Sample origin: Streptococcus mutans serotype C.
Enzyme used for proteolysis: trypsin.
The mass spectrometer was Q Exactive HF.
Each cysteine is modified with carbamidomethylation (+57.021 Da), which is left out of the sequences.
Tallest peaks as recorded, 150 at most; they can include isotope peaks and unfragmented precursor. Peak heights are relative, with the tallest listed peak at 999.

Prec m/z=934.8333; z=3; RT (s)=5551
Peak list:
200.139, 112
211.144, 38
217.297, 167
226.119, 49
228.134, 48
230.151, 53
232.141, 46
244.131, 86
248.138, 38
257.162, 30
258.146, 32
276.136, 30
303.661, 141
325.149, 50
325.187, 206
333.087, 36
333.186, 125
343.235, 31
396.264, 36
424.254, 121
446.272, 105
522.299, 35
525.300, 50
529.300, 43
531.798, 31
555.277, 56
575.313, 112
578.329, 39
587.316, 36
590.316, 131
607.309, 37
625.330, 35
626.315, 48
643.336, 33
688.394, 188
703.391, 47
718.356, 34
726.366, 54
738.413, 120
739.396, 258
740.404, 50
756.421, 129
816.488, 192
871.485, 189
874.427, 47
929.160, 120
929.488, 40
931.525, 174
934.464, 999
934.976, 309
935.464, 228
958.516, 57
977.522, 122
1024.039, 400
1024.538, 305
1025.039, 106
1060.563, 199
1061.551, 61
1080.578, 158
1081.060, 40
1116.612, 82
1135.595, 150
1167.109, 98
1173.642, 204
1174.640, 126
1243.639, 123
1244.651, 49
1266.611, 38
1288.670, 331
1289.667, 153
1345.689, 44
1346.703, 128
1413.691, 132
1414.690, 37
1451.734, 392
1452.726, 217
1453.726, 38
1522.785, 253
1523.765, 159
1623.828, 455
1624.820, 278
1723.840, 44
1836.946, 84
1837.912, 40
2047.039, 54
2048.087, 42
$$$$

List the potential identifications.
{"QVDKTALPINVTAYDLEDKLEITGR": "very strong, 99%"}

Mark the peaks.
200.139 a2+; 211.144 LP internal; 228.134 b2+; 230.151 KT internal; 232.141 y2+; 244.131 DK internal; 325.149 b3-H2O+; 325.187 PIN internal; 333.186 y3+; 424.254 PINV internal; 446.272 y4+; 525.300 PINVT internal; 531.798 b10-H2O++; 555.277 b5-NH3+; 575.313 y5+; 578.329 y10-H2O++; 587.316 y10++; 625.330 b6-H2O+; 626.315 b6-NH3+; 643.336 b6+; 688.394 y6+; 726.366 y12++; 738.413 b7-H2O+; 739.396 b7-NH3+; 740.404 b7-NH3+ isotope; 756.421 b7+; 816.488 y7+; 929.160 p-NH3+++; 929.488 p-NH3+++ isotope; 931.525 y8+; 1024.039 y18++; 1024.538 y18++ isotope; 1025.039 y18++ 2nd isotope; 1060.563 y9+; 1080.578 y19++; 1173.642 y10+; 1174.640 y10+ isotope; 1288.670 y11+; 1289.667 y11+ isotope; 1451.734 y12+; 1452.726 y12+ isotope; 1453.726 y12+ 2nd isotope; 1522.785 y13+; 1623.828 y14+; 1624.820 y14+ isotope; 1836.946 y16+; 2047.039 y18+

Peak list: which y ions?
y2, y3, y4, y5, y6, y7, y8, y9, y10, y11, y12, y13, y14, y16, y18 and y19.